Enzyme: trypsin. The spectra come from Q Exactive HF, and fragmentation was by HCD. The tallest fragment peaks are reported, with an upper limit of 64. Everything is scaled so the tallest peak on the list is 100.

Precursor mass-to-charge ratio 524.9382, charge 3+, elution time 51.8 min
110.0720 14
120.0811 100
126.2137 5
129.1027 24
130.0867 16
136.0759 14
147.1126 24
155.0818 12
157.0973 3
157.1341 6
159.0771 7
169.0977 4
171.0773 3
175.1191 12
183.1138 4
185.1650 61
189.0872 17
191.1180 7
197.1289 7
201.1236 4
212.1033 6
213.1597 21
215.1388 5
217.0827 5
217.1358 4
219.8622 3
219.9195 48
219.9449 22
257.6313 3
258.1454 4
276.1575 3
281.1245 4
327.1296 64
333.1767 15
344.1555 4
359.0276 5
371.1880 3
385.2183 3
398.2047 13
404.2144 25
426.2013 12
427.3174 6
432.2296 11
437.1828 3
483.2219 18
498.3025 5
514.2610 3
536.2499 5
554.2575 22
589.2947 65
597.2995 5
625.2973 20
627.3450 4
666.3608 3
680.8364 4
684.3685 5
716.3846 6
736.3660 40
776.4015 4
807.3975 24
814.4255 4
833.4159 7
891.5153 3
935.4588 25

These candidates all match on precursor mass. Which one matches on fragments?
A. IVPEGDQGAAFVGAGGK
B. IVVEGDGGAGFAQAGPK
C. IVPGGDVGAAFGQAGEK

Choice C (IVPGGDVGAAFGQAGEK). Match counts for b and y ions: 3 for A, 3 for B and 10 for C.

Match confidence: very high, 99%
Fragment annotation: 147.1126 y1 +K, 276.1575 y2 +E, 333.1767 y3 +G, 404.2144 y4 +A, 589.2947 y6 +GQ, 736.3660 y7 +F, 807.3975 y8 +A, 935.4588 y10 +GA, 680.8364 y15²⁺, 213.1597 b2 +IV, 129.1027 y1-H2O, 130.0867 y1-NH3, 258.1454 y2-H2O, 514.2610 y5-H2O, 257.6313 y5-H2O²⁺, 185.1650 a2, 155.0818 internal PG, 157.0973 internal VG, 197.1289 internal VP, 212.1033 internal PGG, 327.1296 internal PGGD, 426.2013 internal PGGDV, 483.2219 internal PGGDVG, 120.0811 Imm-F